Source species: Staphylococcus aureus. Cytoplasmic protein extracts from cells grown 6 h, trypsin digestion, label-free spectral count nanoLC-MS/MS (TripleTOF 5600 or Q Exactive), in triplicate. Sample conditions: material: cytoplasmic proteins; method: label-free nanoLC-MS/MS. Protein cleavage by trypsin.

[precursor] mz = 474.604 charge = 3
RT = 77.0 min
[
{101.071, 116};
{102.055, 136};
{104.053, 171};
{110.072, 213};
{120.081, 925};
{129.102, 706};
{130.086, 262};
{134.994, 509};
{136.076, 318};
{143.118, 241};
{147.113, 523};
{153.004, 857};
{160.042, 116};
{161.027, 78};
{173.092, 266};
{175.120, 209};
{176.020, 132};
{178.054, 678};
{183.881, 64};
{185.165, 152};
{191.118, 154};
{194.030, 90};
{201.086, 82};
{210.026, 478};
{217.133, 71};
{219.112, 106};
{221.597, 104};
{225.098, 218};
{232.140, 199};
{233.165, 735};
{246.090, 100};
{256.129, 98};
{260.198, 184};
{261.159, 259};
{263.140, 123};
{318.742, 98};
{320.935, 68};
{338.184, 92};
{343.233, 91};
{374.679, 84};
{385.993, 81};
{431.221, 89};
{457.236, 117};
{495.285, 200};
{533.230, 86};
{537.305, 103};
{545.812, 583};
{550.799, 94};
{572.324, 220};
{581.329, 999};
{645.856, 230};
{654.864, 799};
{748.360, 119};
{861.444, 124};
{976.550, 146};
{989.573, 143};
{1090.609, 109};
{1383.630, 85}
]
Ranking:
- IFATTDKEKGALK (firm, 99%)
Modified residues: none
Molecular formula: C64H108N16O20
Theoretical neutral mass: 1420.7926 Da
Matched intensity: 53%
Bonds covered: 6 of 12
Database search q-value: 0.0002
From protein: Glucose-6-phosphate isomerase (pgi, P64194)
Location: 170-182
Neutral mass: 1420.790 Da
Order taken from the database: T5-A11
Fragment matches: 102.055 [E immonium]; 120.081 [F immonium]; 129.102 [y1-H2O]; 130.086 [y1-NH3]; 147.113 [y1]; 173.092 [internal AT]; 191.118 [internal FA-CO]; 219.112 [internal FA]; 233.165 [a2]; 260.198 [y2]; 261.159 [b2]; 495.285 [y9++]; 537.305 [y10-NH3++]; 545.812 [y10++]; 572.324 [y11-H2O++]; 581.329 [y11++]; 645.856 [y12-H2O++]; 654.864 [y12++]; 989.573 [y9]; 1090.609 [y10]